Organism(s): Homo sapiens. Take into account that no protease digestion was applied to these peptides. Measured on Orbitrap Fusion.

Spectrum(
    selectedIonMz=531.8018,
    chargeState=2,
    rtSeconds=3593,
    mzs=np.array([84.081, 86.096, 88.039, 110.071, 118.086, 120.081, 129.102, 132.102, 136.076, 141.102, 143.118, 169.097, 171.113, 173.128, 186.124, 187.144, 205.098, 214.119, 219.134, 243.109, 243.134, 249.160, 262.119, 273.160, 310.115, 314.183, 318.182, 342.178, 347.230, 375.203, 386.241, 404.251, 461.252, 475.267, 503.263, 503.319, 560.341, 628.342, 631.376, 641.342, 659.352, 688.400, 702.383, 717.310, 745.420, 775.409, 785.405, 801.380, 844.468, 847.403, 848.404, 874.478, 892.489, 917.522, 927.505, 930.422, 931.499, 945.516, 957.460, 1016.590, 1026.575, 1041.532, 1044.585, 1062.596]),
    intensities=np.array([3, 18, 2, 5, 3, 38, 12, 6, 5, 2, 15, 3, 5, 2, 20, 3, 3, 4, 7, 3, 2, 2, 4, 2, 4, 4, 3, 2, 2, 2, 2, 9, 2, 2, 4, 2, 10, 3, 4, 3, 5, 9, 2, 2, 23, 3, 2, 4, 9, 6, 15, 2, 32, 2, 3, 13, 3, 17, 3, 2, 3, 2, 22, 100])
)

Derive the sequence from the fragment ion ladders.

Taking the precursor at m/z 531.8018 with its charge of 2+, we get a neutral mass of 1061.589 Da.

In the y series, reading runs from the C-terminus and begins at water plus a proton (19.018):
y1 118.086: +99.068 = V
y2 219.134: +101.048 = T
y3 347.230: +128.096 = K
y4 404.251: +57.021 = G
y5 503.319: +99.068 = V
y6 560.341: +57.022 = G
y7 631.376: +71.035 = A
y8 688.400: +57.024 = G
y9 745.420: +57.020 = G
y10 892.489: +147.069 = F
From: last y ion; to: whole peptide (MH+); difference: 170.11 = perhaps A + V, or G + L/I (order unknown)

b series from the N-terminal end, starting value H+ (1.007):
b2 171.113: +170.106 = perhaps A + V, or G + L/I (order unknown)
b3 318.182: +147.069 = F
b4 375.203: +57.021 = G
b(n) 503.263: +128.060 = perhaps Q, or A + G (order unknown)
b(n) 659.352: +156.089 = perhaps R, or G + V (order unknown)
b(n) 844.468: +185.116 = perhaps G + K (order unknown)
b(n) 945.516: +101.048 = T
Going from the last b ion to the whole peptide (MH+ minus water): 99.07 = V

Result: {170.106}FGGAGVGKTV, incomplete where a mass is shown.

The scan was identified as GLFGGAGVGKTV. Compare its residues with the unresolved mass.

170.106: GL, 170.106 by calculation
The peptide's calculated mass is 1061.587 Da.

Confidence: 0.99
Peak assignments: 84.08: imm K-NH3, 86.10: imm L/I, 118.09: y1, 120.08: imm F, 143.12: a2, 171.11: b2, 186.12: GK internal, 205.10: FG internal, 214.12: GVG internal, 219.13: y2, 243.11: GGAG internal, 262.12: FGG internal, 318.18: b3, 347.23: y3, 375.20: b4, 386.24: y4-H2O, 404.25: y4, 475.27: a6, 503.26: b6, 503.32: y5, 560.34: y6, 631.38: y7, 641.34: b8-H2O, 659.35: b8, 688.40: y8, 745.42: y9, 844.47: b10, 874.48: y10-H2O, 892.49: y10, 917.52: a11, 927.51: b11-H2O, 945.52: b11, 1062.60: precursor